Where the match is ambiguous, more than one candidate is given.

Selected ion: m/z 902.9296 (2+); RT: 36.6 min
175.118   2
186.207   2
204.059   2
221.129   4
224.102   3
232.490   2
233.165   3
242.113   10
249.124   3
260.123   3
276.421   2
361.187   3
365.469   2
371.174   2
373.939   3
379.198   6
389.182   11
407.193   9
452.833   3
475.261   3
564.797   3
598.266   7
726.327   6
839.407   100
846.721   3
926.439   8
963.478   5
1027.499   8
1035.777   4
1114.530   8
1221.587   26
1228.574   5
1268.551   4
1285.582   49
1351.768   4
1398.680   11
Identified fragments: y(1) +R at 175.118 | y(4) +EM[Oxidation]F at 598.266 | y(5) +Q at 726.327 | y(6) +I at 839.407 | y(7) +S at 926.439 | y(8) +T at 1027.499 | y(9) +S at 1114.530 | y(10) +N at 1228.574 | y(11) +G at 1285.582 | y(12) +I at 1398.680 | b(3) +AST at 260.123 | b(4) +F at 407.193 | y(11)-CH4SO at 1221.587 | y(11)-NH3 at 1268.551 | b(3)-H2O at 242.113 | b(4)-H2O at 389.182 | a(4) at 379.198 | TF-CO internal at 221.129 | TF internal at 249.124
Peptide candidates:
#1 ASTFIGNSTSIQEM[Oxidation]FR (very high, 99%)
Modifications: oxidation on M14; Calculated mass: 1803.8461 Da; Precursor error: -0.8 ppm; Backbone bonds with an ion: 11 of 15; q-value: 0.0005; Observed mass: 1803.845 Da; Specificity: one end was not made by the enzyme

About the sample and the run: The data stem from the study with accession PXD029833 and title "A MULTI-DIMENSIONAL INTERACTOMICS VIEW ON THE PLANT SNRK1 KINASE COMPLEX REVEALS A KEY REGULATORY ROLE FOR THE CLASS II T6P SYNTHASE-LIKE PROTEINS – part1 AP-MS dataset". This one is from Arabidopsis thaliana. Protease used: trypsin.